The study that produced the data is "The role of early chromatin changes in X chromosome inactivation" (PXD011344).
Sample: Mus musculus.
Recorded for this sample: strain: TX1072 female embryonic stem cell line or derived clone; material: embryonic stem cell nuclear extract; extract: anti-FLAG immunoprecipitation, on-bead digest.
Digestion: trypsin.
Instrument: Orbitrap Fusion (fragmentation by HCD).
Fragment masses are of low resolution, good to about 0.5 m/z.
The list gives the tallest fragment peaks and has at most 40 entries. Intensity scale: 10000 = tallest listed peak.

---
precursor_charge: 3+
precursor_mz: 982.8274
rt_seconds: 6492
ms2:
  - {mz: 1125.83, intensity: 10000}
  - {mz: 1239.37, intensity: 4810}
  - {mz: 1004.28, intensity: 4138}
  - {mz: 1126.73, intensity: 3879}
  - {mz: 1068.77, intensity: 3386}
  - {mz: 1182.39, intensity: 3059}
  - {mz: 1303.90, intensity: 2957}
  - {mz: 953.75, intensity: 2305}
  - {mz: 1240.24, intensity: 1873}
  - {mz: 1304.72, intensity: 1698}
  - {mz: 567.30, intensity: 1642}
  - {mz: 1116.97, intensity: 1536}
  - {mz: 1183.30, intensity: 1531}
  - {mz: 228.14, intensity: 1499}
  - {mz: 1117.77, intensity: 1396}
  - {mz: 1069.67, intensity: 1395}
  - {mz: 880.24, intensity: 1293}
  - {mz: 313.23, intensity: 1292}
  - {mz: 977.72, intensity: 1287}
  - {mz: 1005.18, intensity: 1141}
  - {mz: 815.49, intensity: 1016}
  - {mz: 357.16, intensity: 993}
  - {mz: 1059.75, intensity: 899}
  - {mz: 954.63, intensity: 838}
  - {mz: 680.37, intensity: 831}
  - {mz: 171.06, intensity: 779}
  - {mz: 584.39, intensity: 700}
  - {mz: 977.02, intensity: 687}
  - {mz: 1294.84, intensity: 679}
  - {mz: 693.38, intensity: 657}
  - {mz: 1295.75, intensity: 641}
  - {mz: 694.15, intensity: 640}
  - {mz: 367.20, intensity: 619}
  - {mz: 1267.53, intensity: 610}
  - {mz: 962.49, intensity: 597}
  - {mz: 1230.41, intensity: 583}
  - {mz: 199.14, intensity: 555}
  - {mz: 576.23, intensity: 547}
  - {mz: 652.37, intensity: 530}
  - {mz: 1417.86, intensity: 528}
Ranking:
  IGGLENLNETFEEDIIQSVLRPSNCR	firm
Modifications: none
Share of listed intensity explained: 68%
Bonds covered: 13 of 25
Protein: Wings apart-like protein homolog (Wapl, Q65Z40)
Protein's organism: Mus musculus
Measured neutral mass: 2945.460 Da
Order not shown by the fragments: I1-G2, E13-D14, I15-R21, P22-R26
What each peak is: 171.06: b2, 228.14: b3, 313.23: a4, 567.30: b6-NH3, 576.23: y5, 584.39: b6, 680.37: b7-NH3, 693.38: y12 2+, 815.49: y14 2+, 880.24: y15 2+, 953.75: y16 2+, 977.02: prec-H2O 3+, 1004.28: y17 2+, 1059.75: y18-H2O 2+, 1068.77: y18 2+, 1116.97: y19-H2O 2+ or y19-NH3 2+, 1125.83: y19 2+, 1182.39: y20 2+, 1239.37: y21 2+, 1294.84: y22-H2O 2+, 1303.90: y22 2+